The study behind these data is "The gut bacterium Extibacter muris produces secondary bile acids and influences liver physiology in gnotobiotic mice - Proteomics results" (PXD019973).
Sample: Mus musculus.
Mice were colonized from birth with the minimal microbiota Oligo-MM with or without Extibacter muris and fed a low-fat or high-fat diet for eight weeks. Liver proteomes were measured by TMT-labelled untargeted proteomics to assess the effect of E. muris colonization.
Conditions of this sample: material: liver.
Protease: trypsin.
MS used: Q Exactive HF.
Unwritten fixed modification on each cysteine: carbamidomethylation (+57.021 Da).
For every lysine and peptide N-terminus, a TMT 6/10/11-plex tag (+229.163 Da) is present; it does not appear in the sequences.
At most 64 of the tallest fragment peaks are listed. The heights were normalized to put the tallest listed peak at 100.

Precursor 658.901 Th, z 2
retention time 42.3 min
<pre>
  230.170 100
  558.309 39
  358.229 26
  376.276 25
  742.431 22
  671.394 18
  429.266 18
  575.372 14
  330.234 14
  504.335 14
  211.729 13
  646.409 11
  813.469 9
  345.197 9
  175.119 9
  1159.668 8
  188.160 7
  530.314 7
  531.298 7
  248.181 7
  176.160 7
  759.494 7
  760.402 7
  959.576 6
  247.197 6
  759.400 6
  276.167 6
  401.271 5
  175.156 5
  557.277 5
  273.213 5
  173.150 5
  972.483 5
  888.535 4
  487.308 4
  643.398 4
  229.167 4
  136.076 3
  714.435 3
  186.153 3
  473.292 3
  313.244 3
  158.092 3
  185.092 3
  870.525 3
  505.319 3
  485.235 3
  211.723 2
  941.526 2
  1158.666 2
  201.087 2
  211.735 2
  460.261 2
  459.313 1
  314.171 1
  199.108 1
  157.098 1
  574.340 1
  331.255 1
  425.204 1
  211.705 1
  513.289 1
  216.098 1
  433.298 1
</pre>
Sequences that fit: {"QAELAAQK": 0.99}
Modifications: only the fixed ones | Formula: C52[13C]8H103N13[15N]2O17 | Monoisotopic mass: 1315.7865 Da | Matched intensity: 69% | Cleavages seen: 7 of 7 | Protein: Arginine and glutamate-rich protein 1 (Arglu1, Q3UL36) | Protein's organism: Mus musculus | Neutral mass: 1315.787 Da | Residues whose order the peaks leave open: none
Marked peaks: internal AE at 201.087; tag ion at 230.170; internal AEL at 314.171; a1 at 330.234; b1 at 358.229; y1 at 376.276; a2 at 401.271; b2 at 429.266; y2-NH3 at 487.308; y2 at 504.335; a3 at 530.314; b3 at 558.309; y3 at 575.372; a4 at 643.398; y4 at 646.409; b4 at 671.394; a5 at 714.435; b5 at 742.431; y5 at 759.494; b6 at 813.469; y6-H2O at 870.525; y6 at 888.535; b7 at 941.526; y7 at 959.576